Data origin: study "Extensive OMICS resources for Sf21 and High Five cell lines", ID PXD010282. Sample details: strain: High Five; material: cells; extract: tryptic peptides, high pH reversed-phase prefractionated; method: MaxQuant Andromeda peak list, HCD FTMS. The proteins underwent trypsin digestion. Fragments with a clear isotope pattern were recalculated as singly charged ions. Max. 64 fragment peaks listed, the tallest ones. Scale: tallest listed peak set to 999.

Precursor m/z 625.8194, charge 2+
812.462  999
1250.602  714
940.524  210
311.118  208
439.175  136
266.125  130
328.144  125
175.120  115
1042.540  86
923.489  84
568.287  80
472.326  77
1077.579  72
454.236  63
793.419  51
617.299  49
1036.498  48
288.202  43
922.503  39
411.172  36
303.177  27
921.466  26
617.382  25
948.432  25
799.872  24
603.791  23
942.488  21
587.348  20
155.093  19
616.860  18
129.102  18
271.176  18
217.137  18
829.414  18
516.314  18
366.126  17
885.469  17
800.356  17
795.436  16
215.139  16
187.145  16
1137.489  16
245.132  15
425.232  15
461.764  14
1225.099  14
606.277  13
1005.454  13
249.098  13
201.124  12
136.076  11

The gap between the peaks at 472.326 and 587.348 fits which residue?
A gap of 115.022 fits aspartate (D), residue mass 115.027.

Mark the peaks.
y1+ = 175.120, y2+ = 288.202, y4+ = 472.326, y5+ = 587.348, y7+ = 812.462, y8+ = 940.524, y9+ = 1077.579, b2+ = 311.118, b3+ = 439.175, y2-NH3+ = 271.176, y7-NH3+ = 795.436, y8-H2O+ = 922.503, y8-NH3+ = 923.489, y8-H2O++ = 461.764, p-NH3++ = 617.299, int HQ = 266.125

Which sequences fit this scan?
[+42.0106]-MHQPQDAIIR (99%)

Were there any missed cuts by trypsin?
No.